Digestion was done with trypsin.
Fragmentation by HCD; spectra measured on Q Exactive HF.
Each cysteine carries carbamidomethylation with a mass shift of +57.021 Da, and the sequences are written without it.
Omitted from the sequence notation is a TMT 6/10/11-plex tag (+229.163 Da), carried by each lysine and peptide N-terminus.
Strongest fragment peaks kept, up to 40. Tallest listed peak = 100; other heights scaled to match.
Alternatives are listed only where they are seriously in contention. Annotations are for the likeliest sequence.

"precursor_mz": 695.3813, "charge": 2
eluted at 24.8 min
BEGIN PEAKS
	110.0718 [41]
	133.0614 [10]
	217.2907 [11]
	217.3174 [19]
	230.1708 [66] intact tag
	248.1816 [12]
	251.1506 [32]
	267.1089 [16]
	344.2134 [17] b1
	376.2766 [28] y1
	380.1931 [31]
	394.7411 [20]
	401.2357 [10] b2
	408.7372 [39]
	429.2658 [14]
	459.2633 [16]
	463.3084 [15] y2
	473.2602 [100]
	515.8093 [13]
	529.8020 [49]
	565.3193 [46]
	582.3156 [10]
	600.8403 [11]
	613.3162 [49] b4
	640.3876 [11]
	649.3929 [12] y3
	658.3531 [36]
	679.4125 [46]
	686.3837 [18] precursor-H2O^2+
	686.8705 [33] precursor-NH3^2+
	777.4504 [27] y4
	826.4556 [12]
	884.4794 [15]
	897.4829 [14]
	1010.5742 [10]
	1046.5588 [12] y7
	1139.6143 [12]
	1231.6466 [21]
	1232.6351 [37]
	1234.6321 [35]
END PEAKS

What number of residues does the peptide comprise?
8 residues long.

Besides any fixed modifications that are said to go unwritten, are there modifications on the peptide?
None.

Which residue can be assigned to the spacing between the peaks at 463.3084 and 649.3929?
The spacing of 186.0845 matches tryptophan (W), whose residue mass is 186.0793.

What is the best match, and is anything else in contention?
NGPDQWSK
Confidence in the match: confident

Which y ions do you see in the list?
y1, y2, y3, y4 and y7.